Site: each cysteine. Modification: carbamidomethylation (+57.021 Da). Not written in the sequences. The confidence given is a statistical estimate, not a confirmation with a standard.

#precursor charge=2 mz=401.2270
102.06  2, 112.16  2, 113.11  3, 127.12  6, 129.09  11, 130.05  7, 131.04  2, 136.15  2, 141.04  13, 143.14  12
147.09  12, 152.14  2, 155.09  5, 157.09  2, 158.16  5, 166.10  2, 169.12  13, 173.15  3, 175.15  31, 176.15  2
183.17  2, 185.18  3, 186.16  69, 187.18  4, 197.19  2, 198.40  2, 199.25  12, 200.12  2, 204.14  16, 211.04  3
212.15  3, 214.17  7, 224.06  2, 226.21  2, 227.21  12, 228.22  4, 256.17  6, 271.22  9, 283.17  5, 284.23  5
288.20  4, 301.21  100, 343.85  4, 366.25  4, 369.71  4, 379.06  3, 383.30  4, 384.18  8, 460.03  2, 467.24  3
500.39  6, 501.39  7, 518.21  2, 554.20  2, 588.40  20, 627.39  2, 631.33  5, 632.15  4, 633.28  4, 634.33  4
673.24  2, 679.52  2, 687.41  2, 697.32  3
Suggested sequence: NVSSIPGK - confident
PTMs: none | Molecular formula: C34H60N10O12 | Cleavages seen: 3 of 7 | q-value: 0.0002 | Measured neutral mass: 800.439 Da
Interpreted peaks: 147.09 y1 | 204.14 y2 | 588.40 y6 | 214.17 b2 | 129.09 y1-H2O | 197.19 b2-NH3 | 186.16 a2 | 301.21 y3 or b3

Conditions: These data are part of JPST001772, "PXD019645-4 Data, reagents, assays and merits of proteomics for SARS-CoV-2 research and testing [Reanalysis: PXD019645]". Protease used: trypsin. Analysis was carried out on Orbitrap Fusion Lumos. MS2 resolution: low (0.5 m/z tolerance).